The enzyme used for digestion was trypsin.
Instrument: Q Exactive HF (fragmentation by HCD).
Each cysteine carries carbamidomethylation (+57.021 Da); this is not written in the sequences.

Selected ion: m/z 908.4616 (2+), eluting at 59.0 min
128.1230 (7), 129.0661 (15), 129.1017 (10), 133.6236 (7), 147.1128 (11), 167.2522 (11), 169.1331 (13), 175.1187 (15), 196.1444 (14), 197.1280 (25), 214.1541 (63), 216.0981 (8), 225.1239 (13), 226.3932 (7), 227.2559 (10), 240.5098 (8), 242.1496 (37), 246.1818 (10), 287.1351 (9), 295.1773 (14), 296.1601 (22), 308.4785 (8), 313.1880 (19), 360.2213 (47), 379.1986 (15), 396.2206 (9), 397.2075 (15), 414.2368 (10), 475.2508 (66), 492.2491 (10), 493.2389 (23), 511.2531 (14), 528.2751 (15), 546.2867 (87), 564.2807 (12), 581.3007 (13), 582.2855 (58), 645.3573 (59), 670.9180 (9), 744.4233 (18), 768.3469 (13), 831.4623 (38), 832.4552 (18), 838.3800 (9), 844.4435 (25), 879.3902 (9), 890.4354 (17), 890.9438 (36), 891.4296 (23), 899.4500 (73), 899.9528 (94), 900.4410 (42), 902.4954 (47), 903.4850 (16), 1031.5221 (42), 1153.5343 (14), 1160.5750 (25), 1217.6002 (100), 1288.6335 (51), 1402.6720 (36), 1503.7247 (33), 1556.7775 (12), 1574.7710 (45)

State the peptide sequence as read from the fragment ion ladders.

The precursor ion at m/z 908.4616 carries charge 2+, so its neutral mass is 1814.909 Da.

y ions read from the C-terminal end; the starting point is water plus a proton (19.018):
y1 147.1128: +128.0950 = K
y2 246.1818: +99.0690 = V
y3 360.2213: +114.0395 = N
y4 475.2508: +115.0295 = perhaps D
y5 546.2867: +71.0359 = A
y6 645.3573: +99.0706 = V
y7 744.4233: +99.0660 = V
y8 831.4623: +87.0390 = S
y9 902.4954: +71.0331 = A
y10 1031.5221: +129.0267 = E
y11 1160.5750: +129.0529 = E
y12 1217.6002: +57.0252 = G
y13 1288.6335: +71.0333 = A
y14 1402.6720: +114.0385 = N
y15 1503.7247: +101.0527 = T
y16 1574.7710: +71.0463 = A
Last y ion to whole peptide (MH+): 241.14 = a gap that could be L/I + Q

The b series is read from the N-terminus and starts from a proton (1.007):
b2 242.1496: +241.1423 = a gap that could be L/I + Q
b3 313.1880: +71.0384 = A
b4 414.2368: +101.0488 = T
b5 528.2751: +114.0383 = N

From these steps alone: [gap 241.1423]ATNAGEEASVVA[gap 115.0295]NVK.

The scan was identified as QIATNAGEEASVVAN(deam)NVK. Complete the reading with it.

QI accounts for the 241.1423 gap (calc. 241.143).
N(deam) accounts for the 115.0295 gap (calc. 115.027).
The peptide's calculated mass is 1814.901 Da.

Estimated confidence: 95%
Ions assigned: 129.07 [internal-AG] | 129.10 [y1-H2O] | 147.11 [y1] | 214.15 [a2] | 216.10 [internal-TN] | 225.12 [b2-NH3] | 242.15 [b2] | 246.18 [y2] | 287.14 [internal-ATN] | 295.18 [b3-H2O] | 296.16 [b3-NH3] | 313.19 [b3] | 360.22 [y3] | 396.22 [b4-H2O] | 397.21 [b4-NH3] | 414.24 [b4] | 475.25 [y4] | 511.25 [b5-NH3] | 528.28 [b5] | 546.29 [y5] | 581.30 [b6-H2O] | 582.29 [b6-NH3] | 645.36 [y6] | 744.42 [y7] | 768.35 [b8-NH3] | 831.46 [y8] | 844.44 [y17(2+)] | 899.45 [prec-H2O(2+)] | 899.95 [prec-NH3(2+)] | 902.50 [y9] | 1031.52 [y10] | 1153.53 [b12-H2O] | 1160.58 [y11] | 1217.60 [y12] | 1288.63 [y13] | 1402.67 [y14] | 1503.72 [y15] | 1556.78 [y16-H2O] | 1574.77 [y16]